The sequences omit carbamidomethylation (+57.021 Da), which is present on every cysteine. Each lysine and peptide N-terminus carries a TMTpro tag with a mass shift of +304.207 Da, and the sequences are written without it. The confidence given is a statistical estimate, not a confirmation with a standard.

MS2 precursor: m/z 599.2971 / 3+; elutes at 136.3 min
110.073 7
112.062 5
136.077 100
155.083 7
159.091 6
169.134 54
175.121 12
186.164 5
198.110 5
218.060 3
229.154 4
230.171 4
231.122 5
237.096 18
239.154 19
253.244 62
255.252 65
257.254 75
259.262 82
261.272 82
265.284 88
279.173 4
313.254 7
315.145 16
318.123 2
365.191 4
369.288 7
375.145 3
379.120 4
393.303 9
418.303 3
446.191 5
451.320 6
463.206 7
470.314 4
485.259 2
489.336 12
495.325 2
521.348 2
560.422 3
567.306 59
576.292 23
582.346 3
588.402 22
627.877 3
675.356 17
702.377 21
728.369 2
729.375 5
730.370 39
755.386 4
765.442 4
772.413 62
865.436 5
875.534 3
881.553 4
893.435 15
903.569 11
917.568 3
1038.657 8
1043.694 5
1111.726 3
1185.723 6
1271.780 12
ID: FDYYMPVIAGCR - high, 99%
Calculated mass: 1794.8758 Da | Error: -3.5 ppm | Explained intensity: 32% | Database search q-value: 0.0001 | Source protein: Adenosine deaminase (Ada, G3HLR7) | Protein positions: 65-76
Annotated peaks: 136.077 is Y immonium | 772.413 is y7 | 567.306 is b2 | 730.370 is b3 | 576.292 is y5 | 702.377 is a3 | 675.356 is y6 | 893.435 is b4 | 175.121 is y1 | 463.206 is y4 | 865.436 is a4 | 755.386 is y7-NH3 | 375.145 is y3-NH3 | 318.123 is y2-NH3

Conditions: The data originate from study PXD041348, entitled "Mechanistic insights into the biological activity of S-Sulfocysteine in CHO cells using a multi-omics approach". Taxon: Cricetulus griseus. Digestion: trypsin. The instrument used was timsTOF Pro.